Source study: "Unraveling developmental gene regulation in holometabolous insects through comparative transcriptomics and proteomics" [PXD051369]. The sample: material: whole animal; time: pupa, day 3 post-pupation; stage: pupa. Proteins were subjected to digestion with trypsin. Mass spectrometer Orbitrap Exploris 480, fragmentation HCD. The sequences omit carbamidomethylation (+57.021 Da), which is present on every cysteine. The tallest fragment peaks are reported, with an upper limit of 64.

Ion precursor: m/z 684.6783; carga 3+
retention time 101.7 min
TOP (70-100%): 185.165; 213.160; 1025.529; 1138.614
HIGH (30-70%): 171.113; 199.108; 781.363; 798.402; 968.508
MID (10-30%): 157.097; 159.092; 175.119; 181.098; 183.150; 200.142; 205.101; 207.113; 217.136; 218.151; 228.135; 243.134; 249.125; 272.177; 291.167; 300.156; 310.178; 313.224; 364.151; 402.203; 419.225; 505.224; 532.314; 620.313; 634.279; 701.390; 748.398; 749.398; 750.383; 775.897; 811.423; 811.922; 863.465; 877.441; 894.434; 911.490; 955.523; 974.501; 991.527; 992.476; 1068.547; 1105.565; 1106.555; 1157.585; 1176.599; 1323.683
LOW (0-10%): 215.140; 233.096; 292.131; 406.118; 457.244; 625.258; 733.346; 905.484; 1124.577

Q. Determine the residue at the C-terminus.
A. Residue: lysine (K).

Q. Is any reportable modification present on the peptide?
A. The answer is no.

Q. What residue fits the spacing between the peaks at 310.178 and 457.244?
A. Here the gap is 147.066, a match for phenylalanine (F) with its residue mass of 147.068.

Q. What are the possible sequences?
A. TPTMAGGLFAIDKEYFYK, 99%

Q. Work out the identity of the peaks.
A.
* 171.11 = a2
* 181.10 = b2-H2O
* 199.11 = b2
* 228.14 = int(GGL)
* 300.16 = b3
* 310.18 = y2
* 457.24 = y3
* 620.31 = y4
* 775.90 = y13++
* 798.40 = b15++
* 811.42 = y14++
* 811.92 = y14++ iso1
* 877.44 = y6
* 992.48 = y7
* 1105.57 = y8
* 1157.59 = b12-H2O
* 1176.60 = y9
* 1323.68 = y10